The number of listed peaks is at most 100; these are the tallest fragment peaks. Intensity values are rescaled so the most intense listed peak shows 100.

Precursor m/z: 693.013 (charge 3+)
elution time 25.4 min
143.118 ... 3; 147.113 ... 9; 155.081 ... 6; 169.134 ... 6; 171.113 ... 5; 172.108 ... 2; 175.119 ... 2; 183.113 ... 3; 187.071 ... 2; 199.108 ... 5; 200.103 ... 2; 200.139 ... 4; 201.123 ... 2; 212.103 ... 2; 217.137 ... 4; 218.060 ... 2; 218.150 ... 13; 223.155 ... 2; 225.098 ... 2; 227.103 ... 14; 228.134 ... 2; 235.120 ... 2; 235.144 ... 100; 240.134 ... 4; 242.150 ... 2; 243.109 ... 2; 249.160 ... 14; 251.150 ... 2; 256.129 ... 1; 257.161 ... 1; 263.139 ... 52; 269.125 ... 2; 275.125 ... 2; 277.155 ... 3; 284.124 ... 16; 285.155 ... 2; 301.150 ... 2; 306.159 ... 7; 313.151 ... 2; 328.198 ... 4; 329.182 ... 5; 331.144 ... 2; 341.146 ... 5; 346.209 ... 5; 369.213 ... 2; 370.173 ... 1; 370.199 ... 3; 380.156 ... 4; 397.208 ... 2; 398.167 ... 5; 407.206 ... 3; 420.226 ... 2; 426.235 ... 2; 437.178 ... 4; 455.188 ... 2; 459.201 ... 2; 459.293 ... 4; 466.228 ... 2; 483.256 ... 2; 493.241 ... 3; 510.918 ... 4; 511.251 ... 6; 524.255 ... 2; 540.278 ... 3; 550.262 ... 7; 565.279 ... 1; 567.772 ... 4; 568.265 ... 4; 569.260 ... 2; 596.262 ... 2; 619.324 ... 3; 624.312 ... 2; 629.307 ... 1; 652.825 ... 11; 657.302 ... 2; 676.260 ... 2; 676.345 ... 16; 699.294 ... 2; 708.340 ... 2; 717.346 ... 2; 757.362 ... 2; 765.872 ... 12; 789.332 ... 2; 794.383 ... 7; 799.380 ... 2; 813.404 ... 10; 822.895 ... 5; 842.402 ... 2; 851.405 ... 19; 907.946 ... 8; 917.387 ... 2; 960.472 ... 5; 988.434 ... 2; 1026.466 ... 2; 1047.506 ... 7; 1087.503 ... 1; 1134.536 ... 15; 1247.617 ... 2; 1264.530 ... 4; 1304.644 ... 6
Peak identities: internal LG-CO 143.12, y1 147.11, internal GP 155.08, internal LG 171.11, internal QA-CO 172.11, internal EG 187.07, internal PE-CO 199.11, internal QA 200.10, y2-H2O 200.14, y2-NH3 201.12, internal GGP 212.10, internal GC(cam) 218.06, y2 218.15, internal PE 227.10, internal LGG 228.13, a2 235.14, internal LQ 242.15, internal YL-CO 249.16, b2 263.14, internal GGGP 269.13, internal YL 277.16, internal GPE 284.12, internal LGGG 285.16, y3-H2O 328.20, y3-NH3 329.18, internal GC(cam)L 331.14, internal GGPE 341.15, y3 346.21, internal PEGL 397.21, y7 2+ 407.21, internal SSFH 459.20, y4 459.29, y9 2+ 524.26, y10 2+ 567.77, y5 619.32, y11 2+ 624.31, y12 2+ 652.83, y6 676.35, y13-H2O 2+ 708.34, y13 2+ 717.35, y14-NH3 2+ 757.36, y14 2+ 765.87, y15 2+ 794.38, y7 813.40, y16 2+ 822.90, y17-H2O 2+ 842.40, y17 2+ 851.41, y18 2+ 907.95, y8 960.47, y9 1047.51, y10 1134.54, y11 1247.62, y12 1304.64
Candidates: {"VYLGGGPEGLSSFHGC(cam)LQAK": "firm, 99%"}
Modified residues: carbamidomethylation on C16 | Molecular formula: C92H141N25O28S | Intensity explained: 77% | Neutral mass: 2076.017 Da

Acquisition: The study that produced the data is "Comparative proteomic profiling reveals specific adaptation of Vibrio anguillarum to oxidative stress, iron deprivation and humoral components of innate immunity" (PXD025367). Experimental condition: organism: Vibrio anguillarum. Digestion of the proteins employed trypsin. Instrument: Q Exactive; fragmentation: HCD.